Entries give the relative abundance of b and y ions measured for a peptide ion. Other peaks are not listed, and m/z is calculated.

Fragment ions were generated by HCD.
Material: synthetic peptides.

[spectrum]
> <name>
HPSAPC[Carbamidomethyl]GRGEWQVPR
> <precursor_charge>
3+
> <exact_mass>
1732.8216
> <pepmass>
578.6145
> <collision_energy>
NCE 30
175.119, 200 y(1)
235.119, 2600 b(2)
272.172, 200 y(2)
622.801, 100 y(10)²⁺
671.328, 1899 y(11)²⁺
685.378, 300 y(5)
706.846, 1700 y(12)²⁺
731.836, 200 b(13)²⁺
750.362, 5400 y(13)²⁺
798.889, 9999 y(14)²⁺

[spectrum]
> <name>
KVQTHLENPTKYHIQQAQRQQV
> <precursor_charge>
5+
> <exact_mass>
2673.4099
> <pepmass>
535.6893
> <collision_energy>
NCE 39
118.086, 7330 y(1)
228.171, 1000 b(2)
246.145, 333 y(2)
297.672, 3999 b(5)²⁺
354.214, 1999 b(6)²⁺
418.735, 4666 b(7)²⁺
475.756, 8331 b(8)²⁺
524.283, 667 b(9)²⁺
526.279, 1999 b(13)³⁺
530.305, 3999 y(4)
543.294, 1666 y(13)³⁺
563.974, 1999 b(14)³⁺
594.336, 9999 b(5)
618.334, 1000 y(10)²⁺
658.363, 6000 y(5)
720.386, 1000 b(12)²⁺
729.400, 4332 y(6)
788.915, 1666 b(13)²⁺
836.462, 1666 b(7)
857.459, 2333 y(7)
950.505, 1666 b(8)
985.517, 1333 y(8)

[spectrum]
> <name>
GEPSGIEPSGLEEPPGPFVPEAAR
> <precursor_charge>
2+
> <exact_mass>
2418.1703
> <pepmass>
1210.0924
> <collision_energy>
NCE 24
175.119, 700 y(1)
246.156, 400 y(2)
284.124, 100 b(3)
317.193, 400 y(3)
371.156, 200 b(4)
428.178, 400 b(5)
541.262, 2199 b(6)
543.289, 6498 y(5)
642.357, 600 y(6)
670.304, 5000 b(7)
767.357, 200 b(8)
854.389, 400 b(9)
875.444, 2099 y(17)²⁺
886.478, 800 y(8)
911.411, 200 b(10)
939.965, 1300 y(18)²⁺
943.500, 400 y(9)
996.507, 200 y(19)²⁺
1024.495, 900 b(11)
1025.018, 400 y(20)²⁺
1040.552, 1000 y(10)
1117.060, 7797 y(22)²⁺
1137.605, 9999 y(11)
1153.537, 900 b(12)
1266.648, 1200 y(12)
1282.580, 4599 b(13)
1379.633, 300 b(14)
1395.690, 1000 y(13)
1508.774, 200 y(14)
1533.707, 200 b(16)
1565.796, 500 y(15)
1652.828, 200 y(16)
1749.881, 3501 y(17)
1777.828, 100 b(18)
1876.896, 900 b(19)
1878.923, 1200 y(18)

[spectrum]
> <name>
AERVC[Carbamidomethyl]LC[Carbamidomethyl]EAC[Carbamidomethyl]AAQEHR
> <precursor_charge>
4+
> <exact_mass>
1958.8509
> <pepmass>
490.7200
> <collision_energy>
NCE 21
175.119, 200 y(1)
201.087, 400 b(2)
285.143, 100 y(4)²⁺
308.647, 2099 b(5)²⁺
312.178, 400 y(2)
314.812, 100 y(8)³⁺
320.662, 200 y(5)²⁺
356.180, 700 y(6)²⁺
357.188, 300 b(3)
365.189, 2400 b(6)²⁺
411.170, 2099 y(10)³⁺
436.196, 2700 y(7)²⁺
441.220, 600 y(3)
445.205, 1899 b(7)²⁺
448.864, 500 y(11)³⁺
456.257, 500 b(4)
471.714, 4799 y(8)²⁺
502.208, 400 y(12)³⁺
509.726, 1400 b(8)²⁺
536.235, 7997 y(9)²⁺
545.244, 600 b(9)²⁺
569.279, 1000 y(4)
587.264, 2099 y(14)³⁺
616.251, 9999 y(10)²⁺
625.260, 300 b(10)²⁺
630.279, 1700 y(15)³⁺
640.316, 700 y(5)
660.778, 300 b(11)²⁺
672.793, 1999 y(11)²⁺
711.353, 500 y(6)
729.371, 2400 b(6)
752.808, 400 y(12)²⁺
871.384, 100 y(7)
889.402, 500 b(7)
1018.444, 100 b(8)

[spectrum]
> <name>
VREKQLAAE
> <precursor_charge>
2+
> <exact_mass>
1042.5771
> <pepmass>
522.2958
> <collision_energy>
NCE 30
148.060, 4799 y(1)
219.098, 7099 y(2)
256.177, 700 b(2)
290.135, 1800 y(3)
321.190, 800 b(5)²⁺
377.732, 3000 b(6)²⁺
385.219, 800 b(3)
403.219, 800 y(4)
413.251, 9999 b(7)²⁺
448.769, 8900 b(8)²⁺
472.762, 500 y(8)²⁺
641.373, 3200 b(5)
754.457, 5000 b(6)
825.494, 6098 b(7)
896.531, 1400 b(8)

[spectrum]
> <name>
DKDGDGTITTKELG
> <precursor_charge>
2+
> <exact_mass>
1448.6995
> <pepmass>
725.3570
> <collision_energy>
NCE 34
189.123, 4626 y(2)
244.129, 8061 b(2)
359.156, 9999 b(3)
416.178, 1940 b(4)
446.261, 5371 y(4)
531.205, 8207 b(5)
547.309, 2685 y(5)
588.226, 1343 b(6)
631.299, 6415 b(12)²⁺
648.356, 3581 y(6)
687.841, 3283 b(13)²⁺
689.274, 3879 b(7)
802.358, 3879 b(8)
903.405, 3879 b(9)
919.509, 1493 y(9)
1004.453, 2986 b(10)
1091.558, 1940 y(11)
1132.548, 3581 b(11)
1206.585, 2536 y(12)

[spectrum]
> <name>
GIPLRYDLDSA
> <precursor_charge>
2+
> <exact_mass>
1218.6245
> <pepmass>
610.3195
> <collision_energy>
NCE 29
171.113, 1600 b(2)
177.087, 3601 y(2)
268.166, 300 b(3)
292.114, 600 y(3)
405.198, 100 y(4)
522.280, 100 b(9)²⁺
525.267, 9999 y(9)²⁺
537.351, 200 b(5)
815.441, 800 b(7)
839.389, 500 y(7)
928.525, 900 b(8)
952.473, 600 y(8)
1043.552, 2199 b(9)
1049.526, 7099 y(9)
1130.584, 100 b(10)

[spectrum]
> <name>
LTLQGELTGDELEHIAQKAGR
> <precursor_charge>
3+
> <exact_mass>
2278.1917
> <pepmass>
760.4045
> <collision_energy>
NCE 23
215.139, 1964 b(2)
456.282, 1250 b(4)
513.303, 357 b(5)
626.344, 179 y(11)²⁺
630.368, 179 y(6)
642.346, 536 b(6)
712.368, 2142 y(13)²⁺
762.892, 3034 y(14)²⁺
819.434, 3034 y(15)²⁺
883.955, 1428 y(16)²⁺
912.466, 9999 y(17)²⁺
976.495, 4284 y(18)²⁺
1033.037, 2856 y(19)²⁺
1083.561, 536 y(20)²⁺

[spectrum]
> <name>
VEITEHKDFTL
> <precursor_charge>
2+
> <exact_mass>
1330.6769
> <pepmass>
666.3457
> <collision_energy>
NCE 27
132.102, 1000 y(1)
229.118, 9999 b(2)
233.150, 2800 y(2)
342.202, 1400 b(3)
443.250, 800 b(4)
495.748, 1700 y(8)²⁺
550.275, 900 b(9)²⁺
552.290, 8100 y(9)²⁺
600.798, 4299 b(10)²⁺
616.812, 2800 y(10)²⁺
623.340, 1899 y(5)
709.352, 600 b(6)
760.399, 3501 y(6)
889.441, 1999 y(7)
952.473, 1000 b(8)
990.489, 5600 y(8)
1099.542, 2600 b(9)
1103.573, 3798 y(9)
1232.616, 600 y(10)

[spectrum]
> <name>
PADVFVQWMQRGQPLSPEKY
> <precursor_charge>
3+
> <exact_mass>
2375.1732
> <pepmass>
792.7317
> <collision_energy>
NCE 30
169.097, 3300 b(2)
182.081, 200 y(1)
284.124, 9999 b(3)
310.176, 3300 y(2)
383.193, 4099 b(4)
417.224, 100 y(7)²⁺
439.219, 200 y(3)
530.261, 1999 b(5)
536.271, 3999 y(4)
587.814, 100 y(10)²⁺
623.304, 1500 y(5)
629.329, 800 b(6)
651.844, 200 y(11)²⁺
679.837, 200 b(11)²⁺
708.348, 100 b(12)²⁺
717.364, 700 y(12)²⁺
757.388, 400 b(7)
772.377, 900 b(13)²⁺
810.404, 800 y(13)²⁺
820.904, 100 b(14)²⁺
833.440, 1700 y(7)
874.433, 1100 y(14)²⁺
877.446, 100 b(15)²⁺
920.962, 100 b(16)²⁺
923.967, 1300 y(15)²⁺
943.467, 100 b(8)
997.501, 2500 y(16)²⁺
1018.520, 100 y(9)
1047.036, 800 y(17)²⁺
1104.549, 2099 y(18)²⁺
1140.068, 1600 y(19)²⁺
1174.621, 100 y(10)
1302.680, 100 y(11)
1543.747, 200 b(13)